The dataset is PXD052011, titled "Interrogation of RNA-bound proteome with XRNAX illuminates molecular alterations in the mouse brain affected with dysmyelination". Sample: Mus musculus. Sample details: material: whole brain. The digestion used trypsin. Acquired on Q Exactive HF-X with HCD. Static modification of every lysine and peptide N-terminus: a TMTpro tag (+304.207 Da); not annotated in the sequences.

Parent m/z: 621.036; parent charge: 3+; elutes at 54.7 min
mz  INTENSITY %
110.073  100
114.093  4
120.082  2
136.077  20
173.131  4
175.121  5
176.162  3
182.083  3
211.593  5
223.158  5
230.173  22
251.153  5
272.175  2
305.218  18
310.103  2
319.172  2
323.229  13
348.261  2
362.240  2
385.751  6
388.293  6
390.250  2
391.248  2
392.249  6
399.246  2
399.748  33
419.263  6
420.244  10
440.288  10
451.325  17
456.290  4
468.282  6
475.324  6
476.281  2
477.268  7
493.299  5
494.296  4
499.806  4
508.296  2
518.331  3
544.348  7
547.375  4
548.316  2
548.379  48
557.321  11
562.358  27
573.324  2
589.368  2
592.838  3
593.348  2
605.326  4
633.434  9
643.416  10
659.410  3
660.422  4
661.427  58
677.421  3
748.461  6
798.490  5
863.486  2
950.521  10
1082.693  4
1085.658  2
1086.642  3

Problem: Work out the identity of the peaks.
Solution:
451.33  y1
548.38  y2
677.42  y3
748.46  y4
863.49  y5
950.52  y6
362.24  b1
475.32  b2
562.36  b3
661.43  b4
798.49  b5
399.75  b5++
456.29  b6++
499.81  b7++
557.32  b8++
592.84  b9++
659.41  y3-H2O
544.35  b3-H2O
643.42  b4-H2O
548.32  b8-H2O++
633.43  a4
223.16  HI-CO internal
251.15  HI internal
110.07  Imm-H
305.22  whole tag

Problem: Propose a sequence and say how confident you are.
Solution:
1. GISVHISN(+0.98)AEPK 99%

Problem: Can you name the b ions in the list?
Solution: b1, b2, b3, b4, b5, b6, b7, b8 and b9.

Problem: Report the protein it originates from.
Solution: TAR DNA-binding protein 43 (Tardbp, Q921F2), residues 252 to 263.

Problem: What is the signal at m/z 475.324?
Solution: The ion at m/z 475.324 is b2, corresponding to the first 2 residues (GI), charge 1+.